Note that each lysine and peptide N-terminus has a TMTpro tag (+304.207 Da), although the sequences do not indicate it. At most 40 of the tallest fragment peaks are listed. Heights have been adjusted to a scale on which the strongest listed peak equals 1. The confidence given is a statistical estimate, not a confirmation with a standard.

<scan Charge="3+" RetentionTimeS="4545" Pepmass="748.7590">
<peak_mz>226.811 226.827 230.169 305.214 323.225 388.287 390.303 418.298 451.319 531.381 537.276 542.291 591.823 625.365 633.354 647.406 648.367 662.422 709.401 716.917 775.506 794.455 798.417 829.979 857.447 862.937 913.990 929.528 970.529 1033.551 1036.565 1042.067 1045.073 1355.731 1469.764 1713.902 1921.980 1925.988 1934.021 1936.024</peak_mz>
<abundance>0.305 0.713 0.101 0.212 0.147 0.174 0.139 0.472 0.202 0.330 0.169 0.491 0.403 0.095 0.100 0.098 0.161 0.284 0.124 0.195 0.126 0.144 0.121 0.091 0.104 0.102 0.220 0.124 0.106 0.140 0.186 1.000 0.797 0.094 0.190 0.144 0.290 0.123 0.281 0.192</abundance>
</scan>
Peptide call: LLMLNQEKENFTR - very strong, 99%
Modified residues: only the fixed ones; Chemical formula: C87[13C]14H168N22[15N]4O28S; Calculated monoisotopic mass: 2243.2593 Da; Error: -1.8 ppm; Matched intensity: 26%; Bonds covered: 6 of 12; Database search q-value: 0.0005; Protein: Ribosomal RNA small subunit methyltransferase G 2 (rsmG2, Q6MMJ3); Position in protein: 46-58; Organism: Bdellovibrio bacteriovorus; Precursor neutral mass: 2243.255 Da
Peak labels:
m/z 537.276: y4
m/z 1355.731: y8
m/z 1469.764: y9
m/z 1713.902: y11
m/z 857.447: y11^2
m/z 913.990: y12^2
m/z 418.298: b1
m/z 531.381: b2
m/z 662.422: b3
m/z 775.506: b4
m/z 390.303: a1
m/z 305.214: cleaved tag

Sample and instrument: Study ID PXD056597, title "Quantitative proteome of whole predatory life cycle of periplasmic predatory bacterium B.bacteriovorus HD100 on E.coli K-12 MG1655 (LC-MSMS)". The sample was obtained from Bdellovibrio bacteriovorus HD100. The sample: strain: HD100 and K-12 MG1655; material: cell pellet; genotype: wild type; medium: Ca/HEPES buffer. Proteolysis: trypsin. Analysis was carried out on Orbitrap Fusion Lumos.